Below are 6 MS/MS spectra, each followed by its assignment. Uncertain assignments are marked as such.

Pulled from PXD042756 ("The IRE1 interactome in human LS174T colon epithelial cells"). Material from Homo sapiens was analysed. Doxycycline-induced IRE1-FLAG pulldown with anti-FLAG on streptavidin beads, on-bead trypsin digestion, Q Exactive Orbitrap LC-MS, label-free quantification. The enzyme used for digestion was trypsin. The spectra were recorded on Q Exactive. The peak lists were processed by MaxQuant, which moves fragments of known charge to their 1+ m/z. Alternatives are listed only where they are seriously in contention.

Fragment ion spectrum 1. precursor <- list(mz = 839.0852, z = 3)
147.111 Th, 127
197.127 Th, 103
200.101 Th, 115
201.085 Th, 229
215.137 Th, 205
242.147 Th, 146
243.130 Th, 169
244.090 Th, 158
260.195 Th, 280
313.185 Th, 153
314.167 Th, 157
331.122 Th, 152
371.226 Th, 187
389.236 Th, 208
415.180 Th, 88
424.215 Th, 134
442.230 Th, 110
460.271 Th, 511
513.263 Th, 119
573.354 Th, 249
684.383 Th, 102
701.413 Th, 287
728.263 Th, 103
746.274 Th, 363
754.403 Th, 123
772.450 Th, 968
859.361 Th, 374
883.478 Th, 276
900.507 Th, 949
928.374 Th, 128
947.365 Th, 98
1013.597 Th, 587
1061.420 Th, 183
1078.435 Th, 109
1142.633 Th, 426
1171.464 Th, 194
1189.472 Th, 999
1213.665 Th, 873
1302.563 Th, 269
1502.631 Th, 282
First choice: LEGDS(fo)TDLSDQIAELQAQIAELK (uncertain); alternatively LEGDST(fo)DLSDQIAELQAQIAELK (outside chance)
The fragments leave the site open.
Protein's organism: Homo sapiens
Annotated peaks, assuming the first:
147.111 Th, 127 <y1+>
197.127 Th, 103 <unknown>
200.101 Th, 115 <internal QA>
201.085 Th, 229 <internal AE>
215.137 Th, 205 <a2+>
242.147 Th, 146 <internal QI>
243.130 Th, 169 <b2+>
244.090 Th, 158 <internal DQ>
260.195 Th, 280 <y2+>
313.185 Th, 153 <internal QIA>
314.167 Th, 157 <internal IAE>
331.122 Th, 152 <internal SDQ>
371.226 Th, 187 <y3-H2O+>
389.236 Th, 208 <y3+>
415.180 Th, 88 <b4+>
424.215 Th, 134 <unknown>
442.230 Th, 110 <unknown>
460.271 Th, 511 <y4+>
513.263 Th, 119 <unknown>
573.354 Th, 249 <y5+>
684.383 Th, 102 <y6-NH3+>
701.413 Th, 287 <y6+>
728.263 Th, 103 <b7-H2O+>
746.274 Th, 363 <b7+>
754.403 Th, 123 <unknown>
772.450 Th, 968 <y7+>
859.361 Th, 374 <b8+>
883.478 Th, 276 <y8-NH3+>
900.507 Th, 949 <y8+>
928.374 Th, 128 <b9-H2O+>
947.365 Th, 98 <unknown>
1013.597 Th, 587 <y9+>
1061.420 Th, 183 <b10+>
1078.435 Th, 109 <unknown>
1142.633 Th, 426 <y10+>
1171.464 Th, 194 <b11-H2O+>
1189.472 Th, 999 <b11+>
1213.665 Th, 873 <y11+>
1302.563 Th, 269 <b12+>
1502.631 Th, 282 <b14+>

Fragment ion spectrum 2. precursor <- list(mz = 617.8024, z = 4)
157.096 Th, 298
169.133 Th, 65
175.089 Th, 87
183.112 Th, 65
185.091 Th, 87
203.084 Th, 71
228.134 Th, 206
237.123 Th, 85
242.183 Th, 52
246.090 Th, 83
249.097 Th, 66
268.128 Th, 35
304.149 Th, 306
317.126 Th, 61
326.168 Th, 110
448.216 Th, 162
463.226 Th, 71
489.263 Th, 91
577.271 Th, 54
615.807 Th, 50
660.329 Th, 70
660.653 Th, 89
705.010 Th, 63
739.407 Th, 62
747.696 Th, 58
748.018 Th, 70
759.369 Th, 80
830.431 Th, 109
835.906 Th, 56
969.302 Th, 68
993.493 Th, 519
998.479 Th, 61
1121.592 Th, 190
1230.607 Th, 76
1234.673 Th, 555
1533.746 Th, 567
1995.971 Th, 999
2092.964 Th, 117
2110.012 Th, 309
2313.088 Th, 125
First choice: GVAMNPVEHPFGGGNHQHIGKPST (probable)
Elemental formula: C107H162N34O32S
Monoisotopic mass: 2467.1815 Da
Protein's organism: Homo sapiens
Annotated peaks:
157.096 Th, 298 <b2+>
169.133 Th, 65 <unknown>
175.089 Th, 87 <internal AM-CO>
183.112 Th, 65 <unknown>
185.091 Th, 87 <internal PS>
203.084 Th, 71 <internal AM>
228.134 Th, 206 <b3+>
237.123 Th, 85 <unknown>
242.183 Th, 52 <unknown>
246.090 Th, 83 <internal MN>
249.097 Th, 66 <unknown>
268.128 Th, 35 <unknown>
304.149 Th, 306 <y3+>
317.126 Th, 61 <internal AMN>
326.168 Th, 110 <internal PVE>
448.216 Th, 162 <unknown>
463.226 Th, 71 <internal PVEH>
489.263 Th, 91 <y5+>
577.271 Th, 54 <unknown>
615.807 Th, 50 <unknown>
660.329 Th, 70 <unknown>
660.653 Th, 89 <unknown>
705.010 Th, 63 <unknown>
739.407 Th, 62 <y7+>
747.696 Th, 58 <y21+++>
748.018 Th, 70 <unknown>
759.369 Th, 80 <unknown>
830.431 Th, 109 <unknown>
835.906 Th, 56 <y16++>
969.302 Th, 68 <unknown>
993.493 Th, 519 <unknown>
998.479 Th, 61 <unknown>
1121.592 Th, 190 <unknown>
1230.607 Th, 76 <unknown>
1234.673 Th, 555 <unknown>
1533.746 Th, 567 <y15+>
1995.971 Th, 999 <y19+>
2092.964 Th, 117 <unknown>
2110.012 Th, 309 <y20+>
2313.088 Th, 125 <unknown>

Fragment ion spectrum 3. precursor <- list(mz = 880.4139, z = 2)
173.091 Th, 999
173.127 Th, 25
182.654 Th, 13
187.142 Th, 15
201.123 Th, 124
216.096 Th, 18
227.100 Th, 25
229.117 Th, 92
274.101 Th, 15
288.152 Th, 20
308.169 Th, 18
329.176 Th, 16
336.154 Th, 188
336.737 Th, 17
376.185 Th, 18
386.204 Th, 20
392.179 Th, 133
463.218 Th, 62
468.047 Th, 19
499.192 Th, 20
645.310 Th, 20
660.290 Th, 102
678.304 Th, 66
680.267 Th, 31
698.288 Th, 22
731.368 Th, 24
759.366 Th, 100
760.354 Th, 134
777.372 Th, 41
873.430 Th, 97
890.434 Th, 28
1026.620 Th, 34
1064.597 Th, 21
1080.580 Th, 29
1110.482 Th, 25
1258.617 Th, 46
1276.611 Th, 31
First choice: DLYANTVLSGGTTMYPG (probable)
Elemental formula: C77H118N18O27S
Monoisotopic mass: 1758.8135 Da
Annotated peaks:
173.091 Th, 999 <y2+>
173.127 Th, 25 <unknown>
182.654 Th, 13 <unknown>
187.142 Th, 15 <unknown>
201.123 Th, 124 <a2+>
216.096 Th, 18 <internal NT>
227.100 Th, 25 <unknown>
229.117 Th, 92 <b2+>
274.101 Th, 15 <unknown>
288.152 Th, 20 <unknown>
308.169 Th, 18 <unknown>
329.176 Th, 16 <unknown>
336.154 Th, 188 <y3+>
336.737 Th, 17 <unknown>
376.185 Th, 18 <unknown>
386.204 Th, 20 <internal ANTV>
392.179 Th, 133 <b3+>
463.218 Th, 62 <b4+>
468.047 Th, 19 <unknown>
499.192 Th, 20 <unknown>
645.310 Th, 20 <unknown>
660.290 Th, 102 <b6-H2O+>
678.304 Th, 66 <b6+>
680.267 Th, 31 <unknown>
698.288 Th, 22 <unknown>
731.368 Th, 24 <unknown>
759.366 Th, 100 <b7-H2O+>
760.354 Th, 134 <b7-NH3+>
777.372 Th, 41 <b7+>
873.430 Th, 97 <b8-NH3+>
890.434 Th, 28 <unknown>
1026.620 Th, 34 <unknown>
1064.597 Th, 21 <unknown>
1080.580 Th, 29 <unknown>
1110.482 Th, 25 <unknown>
1258.617 Th, 46 <unknown>
1276.611 Th, 31 <b13-NH3+>

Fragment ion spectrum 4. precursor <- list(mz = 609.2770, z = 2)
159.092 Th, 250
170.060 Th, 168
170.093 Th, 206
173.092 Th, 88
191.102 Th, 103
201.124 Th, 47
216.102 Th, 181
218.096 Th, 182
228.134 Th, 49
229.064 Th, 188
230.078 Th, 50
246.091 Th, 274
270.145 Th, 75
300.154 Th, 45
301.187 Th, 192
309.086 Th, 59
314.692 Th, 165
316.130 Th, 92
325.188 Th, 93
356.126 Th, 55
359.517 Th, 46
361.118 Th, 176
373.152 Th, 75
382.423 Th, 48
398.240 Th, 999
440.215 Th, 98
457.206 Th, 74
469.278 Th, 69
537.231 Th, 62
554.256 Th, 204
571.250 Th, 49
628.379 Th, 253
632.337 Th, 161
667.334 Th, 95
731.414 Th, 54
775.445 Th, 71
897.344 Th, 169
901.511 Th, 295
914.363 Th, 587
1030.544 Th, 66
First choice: NMDPLNDNIAT (secure)
Elemental formula: C49H80N14O20S
Monoisotopic mass: 1216.5394 Da
Protein's organism: Homo sapiens
Annotated peaks:
159.092 Th, 250 <unknown>
170.060 Th, 168 <unknown>
170.093 Th, 206 <unknown>
173.092 Th, 88 <y2-H2O+>
191.102 Th, 103 <y2+>
201.124 Th, 47 <unknown>
216.102 Th, 181 <unknown>
218.096 Th, 182 <a2+>
228.134 Th, 49 <unknown>
229.064 Th, 188 <b2-NH3+>
230.078 Th, 50 <unknown>
246.091 Th, 274 <b2+>
270.145 Th, 75 <unknown>
300.154 Th, 45 <unknown>
301.187 Th, 192 <unknown>
309.086 Th, 59 <unknown>
314.692 Th, 165 <unknown>
316.130 Th, 92 <unknown>
325.188 Th, 93 <internal PLN>
356.126 Th, 55 <unknown>
359.517 Th, 46 <unknown>
361.118 Th, 176 <b3+>
373.152 Th, 75 <unknown>
382.423 Th, 48 <unknown>
398.240 Th, 999 <unknown>
440.215 Th, 98 <internal DPLN>
457.206 Th, 74 <internal LNDN>
469.278 Th, 69 <unknown>
537.231 Th, 62 <unknown>
554.256 Th, 204 <internal PLNDN>
571.250 Th, 49 <b5+>
628.379 Th, 253 <unknown>
632.337 Th, 161 <unknown>
667.334 Th, 95 <unknown>
731.414 Th, 54 <unknown>
775.445 Th, 71 <unknown>
897.344 Th, 169 <b8-NH3+>
901.511 Th, 295 <unknown>
914.363 Th, 587 <b8+>
1030.544 Th, 66 <unknown>

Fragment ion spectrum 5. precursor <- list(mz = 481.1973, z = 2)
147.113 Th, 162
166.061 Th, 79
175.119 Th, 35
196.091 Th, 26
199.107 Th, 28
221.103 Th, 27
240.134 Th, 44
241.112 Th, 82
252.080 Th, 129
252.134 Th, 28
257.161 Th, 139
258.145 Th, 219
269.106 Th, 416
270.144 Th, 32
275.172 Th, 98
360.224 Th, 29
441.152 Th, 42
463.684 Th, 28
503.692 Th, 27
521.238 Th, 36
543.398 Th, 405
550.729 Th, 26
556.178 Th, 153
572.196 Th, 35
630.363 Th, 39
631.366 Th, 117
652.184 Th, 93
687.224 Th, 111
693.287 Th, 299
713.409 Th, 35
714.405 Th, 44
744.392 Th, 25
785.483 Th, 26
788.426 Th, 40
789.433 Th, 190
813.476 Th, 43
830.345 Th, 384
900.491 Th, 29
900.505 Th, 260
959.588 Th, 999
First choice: MHGDMDQK (secure)
Elemental formula: C37H60N12O14S2
Monoisotopic mass: 960.3793 Da
Protein's organism: Homo sapiens
Annotated peaks:
147.113 Th, 162 <y1+>
166.061 Th, 79 <unknown>
175.119 Th, 35 <unknown>
196.091 Th, 26 <unknown>
199.107 Th, 28 <unknown>
221.103 Th, 27 <unknown>
240.134 Th, 44 <unknown>
241.112 Th, 82 <a2+>
252.080 Th, 129 <unknown>
252.134 Th, 28 <unknown>
257.161 Th, 139 <y2-H2O+>
258.145 Th, 219 <y2-NH3+>
269.106 Th, 416 <b2+>
270.144 Th, 32 <unknown>
275.172 Th, 98 <y2+>
360.224 Th, 29 <unknown>
441.152 Th, 42 <b4+>
463.684 Th, 28 <unknown>
503.692 Th, 27 <unknown>
521.238 Th, 36 <y4+>
543.398 Th, 405 <unknown>
550.729 Th, 26 <unknown>
556.178 Th, 153 <unknown>
572.196 Th, 35 <b5+>
630.363 Th, 39 <unknown>
631.366 Th, 117 <unknown>
652.184 Th, 93 <unknown>
687.224 Th, 111 <b6+>
693.287 Th, 299 <y6+>
713.409 Th, 35 <unknown>
714.405 Th, 44 <unknown>
744.392 Th, 25 <unknown>
785.483 Th, 26 <unknown>
788.426 Th, 40 <unknown>
789.433 Th, 190 <unknown>
813.476 Th, 43 <unknown>
830.345 Th, 384 <y7+>
900.491 Th, 29 <unknown>
900.505 Th, 260 <unknown>
959.588 Th, 999 <unknown>

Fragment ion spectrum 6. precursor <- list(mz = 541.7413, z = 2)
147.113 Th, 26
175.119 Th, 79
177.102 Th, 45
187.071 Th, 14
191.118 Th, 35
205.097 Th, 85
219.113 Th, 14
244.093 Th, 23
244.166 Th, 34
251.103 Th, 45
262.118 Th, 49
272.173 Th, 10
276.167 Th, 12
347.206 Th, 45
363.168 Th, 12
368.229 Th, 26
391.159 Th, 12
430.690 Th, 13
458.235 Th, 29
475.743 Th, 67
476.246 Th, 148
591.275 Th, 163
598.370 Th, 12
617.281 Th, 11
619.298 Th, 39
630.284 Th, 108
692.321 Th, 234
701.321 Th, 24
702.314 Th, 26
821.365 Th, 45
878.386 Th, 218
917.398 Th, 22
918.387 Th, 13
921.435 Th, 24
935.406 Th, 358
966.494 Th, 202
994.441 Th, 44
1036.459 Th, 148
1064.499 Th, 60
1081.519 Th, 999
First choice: FGGETDEATR (secure)
Elemental formula: C44H67N13O19
Monoisotopic mass: 1081.4676 Da
Protein's organism: Homo sapiens
Annotated peaks:
147.113 Th, 26 <unknown>
175.119 Th, 79 <y1+>
177.102 Th, 45 <a2+>
187.071 Th, 14 <internal GE>
191.118 Th, 35 <unknown>
205.097 Th, 85 <b2+>
219.113 Th, 14 <unknown>
244.093 Th, 23 <internal GGE>
244.166 Th, 34 <unknown>
251.103 Th, 45 <unknown>
262.118 Th, 49 <b3+>
272.173 Th, 10 <unknown>
276.167 Th, 12 <y2+>
347.206 Th, 45 <y3+>
363.168 Th, 12 <a4+>
368.229 Th, 26 <unknown>
391.159 Th, 12 <b4+>
430.690 Th, 13 <y8-H2O++>
458.235 Th, 29 <y4-H2O+>
475.743 Th, 67 <unknown>
476.246 Th, 148 <y4+>
591.275 Th, 163 <y5+>
598.370 Th, 12 <unknown>
617.281 Th, 11 <unknown>
619.298 Th, 39 <unknown>
630.284 Th, 108 <unknown>
692.321 Th, 234 <y6+>
701.321 Th, 24 <unknown>
702.314 Th, 26 <unknown>
821.365 Th, 45 <y7+>
878.386 Th, 218 <y8+>
917.398 Th, 22 <y9-H2O+>
918.387 Th, 13 <y9-NH3+>
921.435 Th, 24 <unknown>
935.406 Th, 358 <y9+>
966.494 Th, 202 <unknown>
994.441 Th, 44 <unknown>
1036.459 Th, 148 <unknown>
1064.499 Th, 60 <unknown>
1081.519 Th, 999 <unknown>